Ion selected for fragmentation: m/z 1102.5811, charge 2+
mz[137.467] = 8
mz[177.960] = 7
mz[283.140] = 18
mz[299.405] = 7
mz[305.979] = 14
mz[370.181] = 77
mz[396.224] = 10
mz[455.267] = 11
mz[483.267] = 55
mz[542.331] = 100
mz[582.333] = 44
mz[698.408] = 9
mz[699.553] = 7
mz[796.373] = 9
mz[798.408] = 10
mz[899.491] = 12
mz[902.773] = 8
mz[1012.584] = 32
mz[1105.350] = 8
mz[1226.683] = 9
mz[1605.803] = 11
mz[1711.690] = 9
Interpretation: C(+57.02)LLLVDTYDVLNSGVPNAIK
Reliability: fairly high, 90%
Molecular formula: C98H162N24O31S; Mass error: -3.7 ppm; Bonds covered: 6 of 19; Source protein: Nicotinate phosphoribosyltransferase (CD630_35430, Q181E1); Residues: 223-242; Taxon: Clostridioides difficile; Order not shown by the fragments: C1-V5, D6-Y8, D9-V10, N12-S13, G14-V15, P16-K20
Assignments: int(PNA) = 283.140, int(PNAI) = 396.224, y5+ = 542.331, y7+ = 698.408, y9+ = 899.491, y10+ = 1012.584, y12+ = 1226.683, y15+ = 1605.803

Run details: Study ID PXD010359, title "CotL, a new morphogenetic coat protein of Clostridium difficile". Derived from Clostridioides difficile 630. Experimental condition: strain: 630; material: spores; extract: total spore proteins, urea 8 M. Cleavage enzyme: trypsin. Note that the data were acquired on Q Exactive HF with HCD fragmentation.